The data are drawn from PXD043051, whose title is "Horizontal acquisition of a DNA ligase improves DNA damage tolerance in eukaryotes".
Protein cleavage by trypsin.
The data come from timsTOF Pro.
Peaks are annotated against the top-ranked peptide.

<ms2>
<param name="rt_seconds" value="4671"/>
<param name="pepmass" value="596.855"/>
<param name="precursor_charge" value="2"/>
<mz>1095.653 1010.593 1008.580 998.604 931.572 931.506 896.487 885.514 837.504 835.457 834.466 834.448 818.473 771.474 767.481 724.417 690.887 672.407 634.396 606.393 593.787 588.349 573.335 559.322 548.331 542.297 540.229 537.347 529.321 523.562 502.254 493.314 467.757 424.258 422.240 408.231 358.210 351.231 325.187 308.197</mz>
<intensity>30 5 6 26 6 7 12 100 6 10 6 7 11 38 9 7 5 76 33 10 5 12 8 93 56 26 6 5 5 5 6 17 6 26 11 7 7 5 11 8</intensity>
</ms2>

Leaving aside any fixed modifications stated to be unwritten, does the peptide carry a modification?
No reportable modification.

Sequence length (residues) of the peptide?
Residues: 11.

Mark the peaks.
885.514 → y8
559.322 → y5
672.407 → y6
548.331 → y10++
771.474 → y7
634.396 → b6
1095.653 → y10
998.604 → y9
424.258 → internal PINV
542.297 → y5-NH3
588.349 → parent-NH3++
818.473 → b8
422.240 → b4
325.187 → internal PIN
308.197 → b3
358.210 → y3-NH3
931.572 → b9

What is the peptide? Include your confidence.
PPINVLPSLSR, 99%

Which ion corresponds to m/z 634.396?
The identity of the m/z 634.396 peak is b6: the first 6 residues (PPINVL), charge 1+.